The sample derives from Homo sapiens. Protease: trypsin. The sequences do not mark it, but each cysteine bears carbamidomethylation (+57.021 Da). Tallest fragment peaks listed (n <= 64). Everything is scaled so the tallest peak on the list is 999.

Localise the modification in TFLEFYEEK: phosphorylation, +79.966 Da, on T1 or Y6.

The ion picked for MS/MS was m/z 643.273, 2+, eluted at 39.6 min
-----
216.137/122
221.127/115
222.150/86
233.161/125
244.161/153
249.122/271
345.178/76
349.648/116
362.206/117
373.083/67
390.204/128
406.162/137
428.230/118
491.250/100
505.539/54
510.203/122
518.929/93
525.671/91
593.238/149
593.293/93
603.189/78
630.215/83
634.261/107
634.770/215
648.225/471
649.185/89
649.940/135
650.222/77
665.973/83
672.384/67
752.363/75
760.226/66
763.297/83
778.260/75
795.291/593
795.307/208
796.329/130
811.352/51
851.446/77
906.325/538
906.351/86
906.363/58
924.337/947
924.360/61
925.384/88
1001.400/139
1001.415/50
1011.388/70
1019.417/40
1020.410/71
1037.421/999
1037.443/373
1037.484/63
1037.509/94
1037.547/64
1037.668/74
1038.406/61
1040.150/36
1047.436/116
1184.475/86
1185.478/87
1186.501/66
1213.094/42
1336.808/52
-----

The modification must be on Y6, not on T1, to fit y5 at 795.291, y6 at 924.337 and y7 at 1037.421. The site of modification is Y6; the peptide is TFLEFY[Phospho]EEK.

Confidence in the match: 99%
Peaks accounted for: 648.225 = y4, 795.291 = y5, 924.337 = y6, 1037.421 = y7, 1184.475 = y8, 249.122 = b2, 362.206 = b3, 491.250 = b4, 630.215 = y4-H2O, 778.260 = y5-NH3, 906.325 = y6-H2O, 1019.417 = y7-H2O, 510.203 = y7-H2O 2+, 221.127 = a2, 634.261 = p-H2O 2+, 649.185 = internal-EFY[Phospho]E, 1185.478 = y8 13C